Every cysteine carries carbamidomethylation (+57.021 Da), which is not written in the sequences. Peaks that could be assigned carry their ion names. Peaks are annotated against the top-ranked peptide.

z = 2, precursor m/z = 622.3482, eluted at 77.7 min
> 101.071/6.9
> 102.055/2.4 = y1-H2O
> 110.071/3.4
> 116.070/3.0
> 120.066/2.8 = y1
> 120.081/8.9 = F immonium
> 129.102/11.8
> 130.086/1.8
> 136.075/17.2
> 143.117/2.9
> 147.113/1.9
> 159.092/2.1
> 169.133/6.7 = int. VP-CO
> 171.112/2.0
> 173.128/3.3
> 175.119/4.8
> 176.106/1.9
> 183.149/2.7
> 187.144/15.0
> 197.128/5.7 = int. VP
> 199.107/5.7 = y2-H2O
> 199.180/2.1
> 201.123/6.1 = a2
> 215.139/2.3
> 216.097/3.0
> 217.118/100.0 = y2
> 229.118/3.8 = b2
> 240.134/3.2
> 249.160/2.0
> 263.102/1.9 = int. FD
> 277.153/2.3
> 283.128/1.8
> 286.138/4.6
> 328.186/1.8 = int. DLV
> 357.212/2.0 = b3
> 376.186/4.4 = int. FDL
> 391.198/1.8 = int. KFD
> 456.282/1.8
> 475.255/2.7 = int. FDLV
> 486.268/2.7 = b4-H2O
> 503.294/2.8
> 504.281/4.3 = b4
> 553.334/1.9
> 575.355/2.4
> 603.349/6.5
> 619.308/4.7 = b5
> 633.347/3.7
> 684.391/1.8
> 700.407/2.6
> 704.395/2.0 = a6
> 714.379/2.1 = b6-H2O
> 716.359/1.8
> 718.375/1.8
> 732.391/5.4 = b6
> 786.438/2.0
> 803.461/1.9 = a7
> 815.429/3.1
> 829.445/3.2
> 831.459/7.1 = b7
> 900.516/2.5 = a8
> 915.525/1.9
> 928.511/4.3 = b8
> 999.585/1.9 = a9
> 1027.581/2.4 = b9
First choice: VEKFDLVPVPT - 0.99
Modified residues: none
Elemental formula: C59H94N12O17
Theoretical neutral mass: 1242.6860 Da
Mass error: -3.3 ppm
Matched intensity: 59%
Cleavages seen: 9 of 10
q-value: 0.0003
From protein: Gelsolin (GSN, P06396)
Protein's organism: Homo sapiens
Observed mass: 1242.682 Da

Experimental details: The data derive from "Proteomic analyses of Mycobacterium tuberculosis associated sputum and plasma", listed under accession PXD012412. The study covers Mycobacterium tuberculosis and Homo sapiens. Recorded for this sample: extract: FASP tryptic digest. The proteins underwent trypsin digestion. MS instrument: Q Exactive | fragmentation: HCD.